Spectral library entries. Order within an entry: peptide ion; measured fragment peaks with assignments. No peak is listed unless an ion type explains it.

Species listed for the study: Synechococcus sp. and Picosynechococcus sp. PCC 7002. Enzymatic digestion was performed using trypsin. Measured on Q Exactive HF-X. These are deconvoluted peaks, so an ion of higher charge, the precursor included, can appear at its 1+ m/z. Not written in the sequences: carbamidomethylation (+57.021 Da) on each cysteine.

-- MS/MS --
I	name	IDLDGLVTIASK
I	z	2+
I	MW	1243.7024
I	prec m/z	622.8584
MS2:
201.123;81.3 (a2)
229.118;100.0 (b2)
234.144;16.2 (y2)
286.140;23.7 (int LDG)
305.182;34.6 (y3)
418.264;16.4 (y4)
519.313;50.5 (y5)
618.381;35.0 (y6)
788.480;66.6 (y8)
903.509;70.0 (y9)
1016.591;35.7 (y10)
1131.611;33.6 (y11)
Match probability: 99%

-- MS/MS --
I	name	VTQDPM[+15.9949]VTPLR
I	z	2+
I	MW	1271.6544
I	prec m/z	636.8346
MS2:
201.123;19.5 (b2)
230.113;12.4 (int TQ)
244.093;30.8 (int QD)
311.171;12.0 (b3-18)
344.166;5.2 (int PM[+15.9949]V)
345.140;27.4 (int TQD)
383.235;4.9 (y7-64^2+)
385.255;30.6 (y3)
415.233;25.7 (y7^2+)
444.210;11.3 (b4)
486.301;28.4 (y4)
527.774;6.5 (y9-18^2+)
585.372;11.3 (y5)
765.460;62.3 (y7-64)
829.458;100.0 (y7)
880.491;9.9 (y8-64)
944.481;29.1 (y8)
1008.542;10.2 (y9-64)
1072.546;11.6 (y9)
Match probability: 99%

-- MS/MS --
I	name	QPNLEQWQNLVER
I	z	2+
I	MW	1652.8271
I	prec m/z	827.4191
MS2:
200.139;19.4 (int NL-28)
208.107;45.0 (b2-18)
228.134;13.6 (int NL)
304.162;24.6 (y2)
323.134;100.0 (b3-17)
342.201;43.7 (int LVE)
403.228;20.8 (y3)
436.217;20.4 (b4-17)
565.253;17.1 (b5-17)
630.353;23.3 (y5)
758.411;21.0 (y6)
818.408;34.8 (precursor-18^2+)
944.480;69.6 (y7)
1072.539;70.2 (y8)
1201.578;49.0 (y9)
1428.704;30.5 (y11)
Match probability: 99%